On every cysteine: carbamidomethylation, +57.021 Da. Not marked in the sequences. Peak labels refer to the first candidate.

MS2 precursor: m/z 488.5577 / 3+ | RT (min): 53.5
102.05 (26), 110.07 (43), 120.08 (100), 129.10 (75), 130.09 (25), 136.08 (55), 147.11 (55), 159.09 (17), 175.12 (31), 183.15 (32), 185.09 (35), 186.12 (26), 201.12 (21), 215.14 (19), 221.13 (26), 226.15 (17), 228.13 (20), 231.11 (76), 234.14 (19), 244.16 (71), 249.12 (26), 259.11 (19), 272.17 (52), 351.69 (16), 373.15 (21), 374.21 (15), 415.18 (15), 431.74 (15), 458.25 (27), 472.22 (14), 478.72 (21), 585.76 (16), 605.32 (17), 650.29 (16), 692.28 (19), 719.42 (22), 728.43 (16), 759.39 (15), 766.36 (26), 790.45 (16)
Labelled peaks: 147.11 (y1) | 244.16 (y2) | 129.10 (y1-H2O) | 130.09 (y1-NH3) | 226.15 (y2-H2O) | 478.72 (y7-H2O 2+) | 585.76 (y9-NH3 2+) | 259.11 (b2-H2O) | 373.15 (b3-H2O) | 472.22 (b4-H2O) | 102.05 (a1) | 249.12 (a2) | 110.07 (immonium H) | 120.08 (immonium F) | 136.08 (immonium Y) | 159.09 (immonium W)
Best hit: EFNVEDHWYPK
Conf.: tentative, 60%

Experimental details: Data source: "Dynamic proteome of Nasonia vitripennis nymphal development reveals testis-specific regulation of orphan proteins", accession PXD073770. The sample under study is from Nasonia vitripennis. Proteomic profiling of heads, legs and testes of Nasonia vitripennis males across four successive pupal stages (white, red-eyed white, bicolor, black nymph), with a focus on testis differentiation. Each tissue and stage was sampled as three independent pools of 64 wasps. Cleaved with trypsin. MS/MS acquired on Q Exactive HF.